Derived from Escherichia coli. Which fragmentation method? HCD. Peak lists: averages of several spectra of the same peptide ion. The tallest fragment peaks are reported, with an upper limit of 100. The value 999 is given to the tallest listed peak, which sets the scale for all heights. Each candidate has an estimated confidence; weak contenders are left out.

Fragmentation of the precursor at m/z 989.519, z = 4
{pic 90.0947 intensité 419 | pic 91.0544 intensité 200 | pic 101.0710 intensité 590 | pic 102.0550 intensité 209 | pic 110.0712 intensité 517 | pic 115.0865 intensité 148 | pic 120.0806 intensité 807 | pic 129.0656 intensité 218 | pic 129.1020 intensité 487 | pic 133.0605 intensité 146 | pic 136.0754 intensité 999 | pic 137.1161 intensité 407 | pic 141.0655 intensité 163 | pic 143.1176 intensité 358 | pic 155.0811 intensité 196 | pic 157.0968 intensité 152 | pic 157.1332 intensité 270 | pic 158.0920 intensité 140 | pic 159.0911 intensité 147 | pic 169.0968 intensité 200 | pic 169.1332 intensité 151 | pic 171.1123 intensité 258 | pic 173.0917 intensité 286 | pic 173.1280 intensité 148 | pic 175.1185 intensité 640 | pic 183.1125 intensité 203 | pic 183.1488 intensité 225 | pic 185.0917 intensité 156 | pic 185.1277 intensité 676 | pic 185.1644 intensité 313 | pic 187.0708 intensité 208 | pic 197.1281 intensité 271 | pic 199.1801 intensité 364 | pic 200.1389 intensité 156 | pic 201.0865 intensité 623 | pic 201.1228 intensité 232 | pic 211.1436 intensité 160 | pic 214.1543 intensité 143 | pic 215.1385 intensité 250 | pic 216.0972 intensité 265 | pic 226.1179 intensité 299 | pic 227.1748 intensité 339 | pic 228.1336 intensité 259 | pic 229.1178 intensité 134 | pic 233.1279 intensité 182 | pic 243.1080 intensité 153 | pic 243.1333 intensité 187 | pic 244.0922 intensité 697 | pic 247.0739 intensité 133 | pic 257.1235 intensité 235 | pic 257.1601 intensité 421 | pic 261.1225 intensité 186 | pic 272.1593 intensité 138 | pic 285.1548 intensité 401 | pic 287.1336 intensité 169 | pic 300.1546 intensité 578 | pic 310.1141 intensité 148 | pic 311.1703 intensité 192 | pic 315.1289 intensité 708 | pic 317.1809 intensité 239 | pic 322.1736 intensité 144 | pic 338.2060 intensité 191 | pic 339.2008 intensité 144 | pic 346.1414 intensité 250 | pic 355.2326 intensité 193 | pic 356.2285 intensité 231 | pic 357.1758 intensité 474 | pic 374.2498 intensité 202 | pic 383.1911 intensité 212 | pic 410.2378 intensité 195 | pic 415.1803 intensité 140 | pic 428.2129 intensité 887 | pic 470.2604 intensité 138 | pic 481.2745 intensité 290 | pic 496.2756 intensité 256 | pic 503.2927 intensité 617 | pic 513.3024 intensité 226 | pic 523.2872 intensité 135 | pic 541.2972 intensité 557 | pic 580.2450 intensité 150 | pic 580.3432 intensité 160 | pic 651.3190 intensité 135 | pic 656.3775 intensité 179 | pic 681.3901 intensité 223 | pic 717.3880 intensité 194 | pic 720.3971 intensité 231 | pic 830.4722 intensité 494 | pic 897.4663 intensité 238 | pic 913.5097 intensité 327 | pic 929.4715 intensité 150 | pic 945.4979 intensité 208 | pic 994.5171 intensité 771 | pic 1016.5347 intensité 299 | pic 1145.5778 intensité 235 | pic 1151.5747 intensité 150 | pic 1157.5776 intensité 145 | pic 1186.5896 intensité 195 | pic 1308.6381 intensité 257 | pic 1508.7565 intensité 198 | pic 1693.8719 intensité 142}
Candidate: IADQLIVGGGIANTFIAAQGHDVGKSLYEADLVDEAKR (good, 90%)
Formula: C174H280N48O57
Calculated mass: 3954.0487 Da
Bonds covered: 16 of 37
Source protein: Phosphoglycerate kinase (pgk, P0A799)
Residues: 207-244
Peaks accounted for: 101.0710 immonium Q | 102.0550 immonium E | 110.0712 immonium H | 120.0806 immonium F | 136.0754 immonium Y | 157.1332 a2 | 158.0920 y1-NH3 | 175.1185 y1 | 185.1277 b2 | 228.1336 int(GGI) | 257.1235 int(AQG) | 272.1593 a3 | 285.1548 int(GGGI) | 287.1336 int(ANT) | 300.1546 b3 | 310.1141 int(GHD) | 315.1289 int(ADQ) | 355.2326 int(QLI) | 357.1758 int(DQL) | 374.2498 y3 | 415.1803 int(VDEA) | 428.2129 b4 | 470.2604 int(DQLI) | 503.2927 y4 | 513.3024 a5 | 523.2872 b5-H2O | 541.2972 b5 | 717.3880 y6 | 830.4722 y7 | 945.4979 y8 | 1016.5347 y9 | 1145.5778 y10 | 1186.5896 y22++ | 1308.6381 y11 | 1508.7565 y13 | 1693.8719 y15